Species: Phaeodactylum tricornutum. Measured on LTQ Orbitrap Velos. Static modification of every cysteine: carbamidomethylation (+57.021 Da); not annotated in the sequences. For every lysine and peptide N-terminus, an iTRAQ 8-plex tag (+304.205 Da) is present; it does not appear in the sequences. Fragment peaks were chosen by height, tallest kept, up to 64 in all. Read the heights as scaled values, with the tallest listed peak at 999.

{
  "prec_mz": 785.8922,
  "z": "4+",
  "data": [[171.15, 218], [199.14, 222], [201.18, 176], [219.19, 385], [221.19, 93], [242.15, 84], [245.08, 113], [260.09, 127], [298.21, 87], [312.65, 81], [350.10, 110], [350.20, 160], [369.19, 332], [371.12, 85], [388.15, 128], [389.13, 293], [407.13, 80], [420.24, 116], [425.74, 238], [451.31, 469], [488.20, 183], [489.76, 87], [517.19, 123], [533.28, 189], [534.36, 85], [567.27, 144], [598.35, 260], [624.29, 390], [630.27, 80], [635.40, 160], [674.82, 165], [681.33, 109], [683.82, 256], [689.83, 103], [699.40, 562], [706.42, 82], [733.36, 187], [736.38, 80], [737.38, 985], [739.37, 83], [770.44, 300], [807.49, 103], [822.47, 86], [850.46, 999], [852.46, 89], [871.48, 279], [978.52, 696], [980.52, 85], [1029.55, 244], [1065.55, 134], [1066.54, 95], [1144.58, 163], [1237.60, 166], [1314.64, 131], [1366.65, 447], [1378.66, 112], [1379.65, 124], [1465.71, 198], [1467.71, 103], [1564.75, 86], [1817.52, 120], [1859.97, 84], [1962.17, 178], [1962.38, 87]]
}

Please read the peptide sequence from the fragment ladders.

The precursor, m/z 785.8922 with charge state 4+, has neutral mass 3139.540 Da.

y series, read from the C-terminus, beginning at water plus a proton (19.018):
y1 451.31: +432.29 = K(+304.21)
y2 598.35: +147.04 = M(+15.99)
y3 699.40: +101.05 = T
y4 770.44: +71.04 = A
y5 871.48: +101.04 = T
y7 1029.55: +158.07 = a gap that may be A + S, or G + T (this step gives no order)
y8 1144.58: +115.03 = D
y10 1378.66: +234.08 = a gap that may be M(+15.99) + S (this step gives no order)
MH+ minus the last y ion: 1761.89 = residues not identified by this step

b series | from N-terminus | start H+ (1.007):
b1 420.24: +419.23 = D with the terminal +304.21
b2 567.27: +147.03 = M(+15.99)
b3 624.29: +57.02 = G
b4 737.38: +113.09 = L/I
b5 850.46: +113.08 = L/I
b6 978.52: +128.06 = Q
b7 1065.55: +87.03 = S
b9 1237.60: +172.05 = a gap that may be D + G (this step gives no order)
b10 1366.65: +129.05 = E
b11 1465.71: +99.06 = V

The complement of y 1378.66 lies 297.18 from b 1465.71: residues not identified by this step

That gives DM(+15.99)GLLQS[172.05]EV[297.18][234.08]D[158.07]TATM(+15.99)K; these steps do not settle the rest. L is written for L/I.

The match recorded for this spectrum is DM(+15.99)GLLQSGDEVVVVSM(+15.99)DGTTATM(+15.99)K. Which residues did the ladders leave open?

- GD: calculated 172.048, observed 172.05
- VVV: calculated 297.205, observed 297.18
- SM(+15.99): calculated 234.067, observed 234.08
- GT: calculated 158.069, observed 158.07
Whole peptide: calculated 3139.555 Da, measured 3139.540.

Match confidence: 99%
Explained peaks:
- b5, 850.46
- b4, 737.38
- b6, 978.52
- y3, 699.40
- y1, 451.31
- b10, 1366.65
- b3, 624.29
- y4, 770.44
- int. SGDE, 389.13
- y5, 871.48
- y2, 598.35
- y7, 1029.55
- int. VV, 199.14
- int. VV-CO, 171.15
- b11, 1465.71
- b9, 1237.60
- y8, 1144.58
- y3 2+, 350.20
- y3-CH4SO, 635.40
- b2, 567.27
- b7, 1065.55
- y10-CH4SO, 1314.64
- int. QSGD, 388.15
- int. SGD, 260.09
- y10 iso1, 1379.65
- b1, 420.24
- int. DE, 245.08
- y10, 1378.66
- int. SM(+15.99)D, 350.10
- y10 2+, 689.83
- y5-CH4SO, 807.49
- b7 iso1, 1066.54
- int. VVV, 298.21
- a5, 822.47
- y2-CH4SO, 534.36
- int. LQ, 242.15
- int. SM(+15.99)DG, 407.13